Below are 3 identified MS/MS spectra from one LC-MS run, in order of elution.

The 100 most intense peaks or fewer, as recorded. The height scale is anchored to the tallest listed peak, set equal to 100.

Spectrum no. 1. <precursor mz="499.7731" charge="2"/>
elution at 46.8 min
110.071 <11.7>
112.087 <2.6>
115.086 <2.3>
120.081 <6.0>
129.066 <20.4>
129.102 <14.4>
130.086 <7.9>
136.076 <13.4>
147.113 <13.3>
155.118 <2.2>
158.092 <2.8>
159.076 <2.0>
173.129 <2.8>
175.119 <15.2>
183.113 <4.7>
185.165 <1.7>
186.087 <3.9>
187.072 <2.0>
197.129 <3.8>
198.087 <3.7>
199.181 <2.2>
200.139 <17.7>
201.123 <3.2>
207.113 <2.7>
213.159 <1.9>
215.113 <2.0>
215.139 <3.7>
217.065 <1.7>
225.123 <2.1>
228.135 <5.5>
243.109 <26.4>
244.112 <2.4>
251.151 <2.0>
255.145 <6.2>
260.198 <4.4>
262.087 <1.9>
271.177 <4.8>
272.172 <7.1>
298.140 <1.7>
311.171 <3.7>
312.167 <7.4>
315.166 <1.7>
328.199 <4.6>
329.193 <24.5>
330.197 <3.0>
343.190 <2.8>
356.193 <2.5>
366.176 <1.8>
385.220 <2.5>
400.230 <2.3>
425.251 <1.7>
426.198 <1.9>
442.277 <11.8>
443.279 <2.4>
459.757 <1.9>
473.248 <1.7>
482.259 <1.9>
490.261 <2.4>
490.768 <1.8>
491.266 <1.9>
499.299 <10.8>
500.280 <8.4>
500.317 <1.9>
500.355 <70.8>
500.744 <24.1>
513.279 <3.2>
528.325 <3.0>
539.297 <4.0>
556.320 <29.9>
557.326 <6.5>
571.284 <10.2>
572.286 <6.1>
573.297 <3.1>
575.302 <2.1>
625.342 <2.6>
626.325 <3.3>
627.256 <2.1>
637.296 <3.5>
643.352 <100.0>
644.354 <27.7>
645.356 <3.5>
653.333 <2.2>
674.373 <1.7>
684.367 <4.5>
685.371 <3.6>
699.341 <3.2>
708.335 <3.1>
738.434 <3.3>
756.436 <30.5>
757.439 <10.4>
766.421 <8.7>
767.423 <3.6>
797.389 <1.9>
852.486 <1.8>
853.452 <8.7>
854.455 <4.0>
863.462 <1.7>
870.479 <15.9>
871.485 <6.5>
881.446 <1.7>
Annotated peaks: y6 = 643.35, y7 = 756.44, y5 = 556.32, y6 iso1 = 644.35, b3 = 243.11, y3 = 329.19, b2 = 129.07, internal NL-CO = 200.14, y8 = 870.48, y1 = 175.12, y4 = 442.28, y7 iso1 = 757.44, y8-NH3 = 853.45, y3-NH3 = 312.17, y2 = 272.17, y8 iso1 = 871.49, y5 iso1 = 557.33, y2-NH3 = 255.15, internal NL = 228.14, internal LS-H2O = 183.11, a4 = 328.20, y5-NH3 = 539.30, y8-NH3 iso1 = 854.46, internal AN = 186.09, y6 iso2 = 645.36, y6-NH3 = 626.33, internal LS = 201.12, y3 iso1 = 330.20, y1-NH3 = 158.09, internal LS-CO = 173.13, y6-H2O = 625.34, imm R-NH3 = 112.09, b4 = 356.19, b3 iso1 = 244.11, y4 iso1 = 443.28, a3 = 215.11, b5-NH3 = 426.20, internal NLS = 315.17, y4-NH3 = 425.25
Suggested sequence: GANLSNLGPR
Estimated probability: 0.99
Modifications: none; Explained intensity: 57%; Protein: Purine nucleoside phosphorylase (GQ588_07020, A0A857DGG7); Species: Dehalobacter restrictus; Observed mass: 997.532 Da

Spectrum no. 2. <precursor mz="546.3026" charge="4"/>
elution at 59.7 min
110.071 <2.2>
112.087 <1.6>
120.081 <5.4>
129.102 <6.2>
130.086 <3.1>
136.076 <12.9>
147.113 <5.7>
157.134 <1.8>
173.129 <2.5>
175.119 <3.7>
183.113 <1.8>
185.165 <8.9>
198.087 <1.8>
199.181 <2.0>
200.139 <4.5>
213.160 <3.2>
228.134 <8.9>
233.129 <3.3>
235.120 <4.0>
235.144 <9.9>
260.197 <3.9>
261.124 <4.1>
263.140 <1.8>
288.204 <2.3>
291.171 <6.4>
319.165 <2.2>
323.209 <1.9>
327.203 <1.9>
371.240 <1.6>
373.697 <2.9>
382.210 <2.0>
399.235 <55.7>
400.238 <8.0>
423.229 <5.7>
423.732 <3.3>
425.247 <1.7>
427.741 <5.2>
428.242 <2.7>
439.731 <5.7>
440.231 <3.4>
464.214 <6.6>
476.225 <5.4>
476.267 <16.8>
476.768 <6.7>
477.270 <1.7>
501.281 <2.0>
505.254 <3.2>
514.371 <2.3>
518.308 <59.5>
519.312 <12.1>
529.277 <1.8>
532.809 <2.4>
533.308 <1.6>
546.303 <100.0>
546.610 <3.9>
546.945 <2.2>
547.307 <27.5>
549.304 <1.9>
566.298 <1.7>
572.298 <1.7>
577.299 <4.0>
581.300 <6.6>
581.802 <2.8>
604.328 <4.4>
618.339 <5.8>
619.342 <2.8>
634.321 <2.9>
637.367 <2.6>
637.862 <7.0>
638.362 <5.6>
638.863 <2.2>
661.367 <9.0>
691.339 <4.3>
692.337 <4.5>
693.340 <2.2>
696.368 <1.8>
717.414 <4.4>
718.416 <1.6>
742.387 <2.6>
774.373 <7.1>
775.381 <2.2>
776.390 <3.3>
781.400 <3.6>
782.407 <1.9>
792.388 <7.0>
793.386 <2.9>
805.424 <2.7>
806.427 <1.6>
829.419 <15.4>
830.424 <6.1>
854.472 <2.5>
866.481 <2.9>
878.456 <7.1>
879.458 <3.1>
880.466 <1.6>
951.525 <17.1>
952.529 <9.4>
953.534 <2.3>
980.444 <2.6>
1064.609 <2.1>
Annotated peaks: prec⁴⁺ = 546.30, y8 = 951.53, y8²⁺ = 476.27, imm Y = 136.08, y8 iso1 = 952.53, internal LGG = 228.13, b8-H2O = 774.37, b8 = 792.39, y11-NH3²⁺ = 637.86, y8²⁺ iso1 = 476.77, b4 = 464.21, y1-H2O = 129.10, y1 = 147.11, y11-NH3²⁺ iso1 = 638.36, y7²⁺ = 427.74, internal PHITNE = 692.34, y6 = 717.41, y5 = 604.33, b7 = 691.34, b5 = 577.30, y2 = 260.20, y1-NH3 = 130.09, b8 iso1 = 793.39, b6 = 634.32, y7²⁺ iso1 = 428.24, y11-H2O²⁺ = 637.37, y7 = 854.47, y9²⁺ = 532.81, y8 iso2 = 953.53, y11-NH3²⁺ iso2 = 638.86, internal PHITNE iso1 = 693.34, imm H = 110.07, b8-H2O iso1 = 775.38, y9 = 1064.61, a5 = 549.30, internal VQV = 327.20, y8²⁺ iso2 = 477.27, y9²⁺ iso1 = 533.31, y6 iso1 = 718.42
Suggested sequence: KGDYLGGTVQVIPHITNEIK
Estimated probability: 0.99
Modifications: none; Explained intensity: 44%; Protein: CTP synthase (pyrG, A0A857DP54); Species: Dehalobacter restrictus; Observed mass: 2181.181 Da

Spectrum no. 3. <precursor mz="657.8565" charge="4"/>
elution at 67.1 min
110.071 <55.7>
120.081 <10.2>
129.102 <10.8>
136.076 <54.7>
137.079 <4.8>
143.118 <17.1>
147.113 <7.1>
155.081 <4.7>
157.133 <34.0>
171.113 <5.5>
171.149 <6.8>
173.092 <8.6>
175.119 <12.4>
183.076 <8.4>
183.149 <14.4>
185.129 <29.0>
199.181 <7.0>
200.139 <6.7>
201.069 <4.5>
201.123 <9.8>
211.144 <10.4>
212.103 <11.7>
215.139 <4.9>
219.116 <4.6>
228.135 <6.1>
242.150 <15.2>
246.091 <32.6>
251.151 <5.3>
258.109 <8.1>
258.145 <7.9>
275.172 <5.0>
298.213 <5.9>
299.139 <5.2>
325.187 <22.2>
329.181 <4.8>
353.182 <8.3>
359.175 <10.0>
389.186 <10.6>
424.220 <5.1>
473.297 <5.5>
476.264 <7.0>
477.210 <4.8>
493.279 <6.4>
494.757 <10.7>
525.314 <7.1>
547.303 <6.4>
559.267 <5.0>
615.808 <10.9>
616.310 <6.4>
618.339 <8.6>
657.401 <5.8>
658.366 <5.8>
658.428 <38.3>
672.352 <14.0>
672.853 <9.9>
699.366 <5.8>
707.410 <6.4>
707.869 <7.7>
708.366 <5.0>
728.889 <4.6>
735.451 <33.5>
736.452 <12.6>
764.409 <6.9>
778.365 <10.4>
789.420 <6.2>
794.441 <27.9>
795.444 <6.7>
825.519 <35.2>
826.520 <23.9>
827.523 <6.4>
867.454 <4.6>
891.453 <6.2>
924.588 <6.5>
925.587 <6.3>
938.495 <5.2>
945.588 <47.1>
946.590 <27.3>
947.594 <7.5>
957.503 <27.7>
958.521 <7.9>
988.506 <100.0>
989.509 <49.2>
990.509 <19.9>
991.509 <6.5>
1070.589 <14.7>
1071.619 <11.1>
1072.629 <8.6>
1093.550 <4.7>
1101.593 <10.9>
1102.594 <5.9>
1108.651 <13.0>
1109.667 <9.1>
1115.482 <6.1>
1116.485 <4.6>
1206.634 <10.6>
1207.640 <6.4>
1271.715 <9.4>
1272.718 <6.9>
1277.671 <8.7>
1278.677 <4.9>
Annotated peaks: y9 = 988.51, imm H = 110.07, y9 iso1 = 989.51, a2 = 157.13, b2 = 185.13, y9 iso2 = 990.51, y1 = 175.12, y10 = 1101.59, y9²⁺ = 494.76, y7 = 778.37, y6 = 618.34, y4 = 476.26, b14²⁺ = 764.41, y9 iso3 = 991.51, internal IEHL = 493.28, y5 = 547.30, y8 = 891.45, y14²⁺ = 789.42, y10 iso1 = 1102.59, b3 = 298.21
Suggested sequence: IAIITDHSVTPIEHLPLC[Carbamidomethyl]AAMAVR
Estimated probability: 0.99
Modifications: carbamidomethylation on C18; Explained intensity: 31%; Protein: Amidohydrolase family protein (GQ588_12005, A0A857DKH9); Species: Dehalobacter restrictus; Observed mass: 2627.397 Da
Likely co-fragmented peptide: EAGIASAVYYPLPLHLQK, 3+, precursor 657.36. Ions: y1 = 147.11, b3 = 258.11, y2 = 275.17, y4 = 525.31, b8 = 699.37, y6 = 735.45, y8 = 945.59, y9 = 1108.65, y10 = 1271.72

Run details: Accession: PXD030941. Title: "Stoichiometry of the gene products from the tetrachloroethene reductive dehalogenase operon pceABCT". Sample: Dehalobacter restrictus. Protein digestion was performed with trypsin. Recorded with HCD fragmentation (instrument: Orbitrap Exploris 480).